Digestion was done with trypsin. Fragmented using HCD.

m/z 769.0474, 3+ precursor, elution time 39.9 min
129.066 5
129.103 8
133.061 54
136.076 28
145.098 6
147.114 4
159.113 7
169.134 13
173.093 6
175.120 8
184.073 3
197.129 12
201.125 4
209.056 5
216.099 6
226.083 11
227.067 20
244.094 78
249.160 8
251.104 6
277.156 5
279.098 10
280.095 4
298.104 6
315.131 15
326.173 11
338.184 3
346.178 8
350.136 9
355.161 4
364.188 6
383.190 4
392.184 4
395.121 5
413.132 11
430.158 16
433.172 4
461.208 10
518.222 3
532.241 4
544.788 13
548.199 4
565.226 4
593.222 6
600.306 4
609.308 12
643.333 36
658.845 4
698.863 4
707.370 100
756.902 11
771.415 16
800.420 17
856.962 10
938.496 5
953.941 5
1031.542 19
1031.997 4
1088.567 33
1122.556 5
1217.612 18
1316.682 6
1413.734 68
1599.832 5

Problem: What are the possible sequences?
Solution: DQADYISVPVEGPYKPAHYR 99%

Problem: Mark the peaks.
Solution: y1 175.120, y2 338.184, y5 643.333, y8 1031.542, y9 1088.567, y9(2+) 544.788, y10 1217.612, y10(2+) 609.308, y11 1316.682, y11(2+) 658.845, y12 1413.734, y12(2+) 707.370, y13(2+) 756.902, y14 1599.832, y14(2+) 800.420, y15(2+) 856.962, y16(2+) 938.496, b2 244.094, b3 315.131, b4 430.158, b5 593.222, y10-H2O(2+) 600.306, y12-NH3(2+) 698.863, b2-H2O 226.083, b2-NH3 227.067, b3-NH3 298.104, b4-NH3 413.132, a2 216.099, a5 565.226, int VP-CO 169.134, int VP 197.129, int IS 201.125, int YI-CO 249.160, int DY-CO 251.104, int YI 277.156, int DY 279.098, int PVE 326.173, int YIS-H2O 346.178, int ADY 350.136, int YIS 364.188, int DYI 392.184, immonium Y 136.076

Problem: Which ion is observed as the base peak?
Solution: The ion y12(2+) gives the peak at m/z 707.370; it corresponds to the last 12 residues (PVEGPYKPAHYR), charge 2+.